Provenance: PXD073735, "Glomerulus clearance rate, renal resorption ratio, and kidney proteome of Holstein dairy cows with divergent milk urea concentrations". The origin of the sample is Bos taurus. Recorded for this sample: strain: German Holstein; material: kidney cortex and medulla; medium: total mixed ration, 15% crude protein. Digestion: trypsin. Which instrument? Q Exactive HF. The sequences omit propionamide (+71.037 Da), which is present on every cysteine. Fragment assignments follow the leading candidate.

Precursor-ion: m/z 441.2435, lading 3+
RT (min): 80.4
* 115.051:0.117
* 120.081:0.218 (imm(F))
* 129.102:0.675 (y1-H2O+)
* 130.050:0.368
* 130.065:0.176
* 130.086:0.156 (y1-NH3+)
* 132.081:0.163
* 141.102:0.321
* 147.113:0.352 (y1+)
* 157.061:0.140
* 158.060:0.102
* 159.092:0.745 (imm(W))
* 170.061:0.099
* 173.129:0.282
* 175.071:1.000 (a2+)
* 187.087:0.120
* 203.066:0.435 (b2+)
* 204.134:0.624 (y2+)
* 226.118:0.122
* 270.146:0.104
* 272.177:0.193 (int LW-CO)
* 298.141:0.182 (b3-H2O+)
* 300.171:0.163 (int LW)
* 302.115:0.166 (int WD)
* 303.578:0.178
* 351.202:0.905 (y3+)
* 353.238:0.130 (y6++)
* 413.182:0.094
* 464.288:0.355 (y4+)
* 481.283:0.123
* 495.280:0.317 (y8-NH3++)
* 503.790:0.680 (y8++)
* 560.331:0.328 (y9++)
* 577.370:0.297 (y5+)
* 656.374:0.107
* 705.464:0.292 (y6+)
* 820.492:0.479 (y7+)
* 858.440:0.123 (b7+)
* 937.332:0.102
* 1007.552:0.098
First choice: DSLWDKLIFGK
Posterior probability: 99%
Other candidates: none found
Formula: C63H96N14O17
Precursor mass error: +0.7 ppm
Bond coverage: 9 of 10
Organism: Bos taurus
Measured neutral mass: 1320.709 Da
Residues whose order the peaks leave open: D1-S2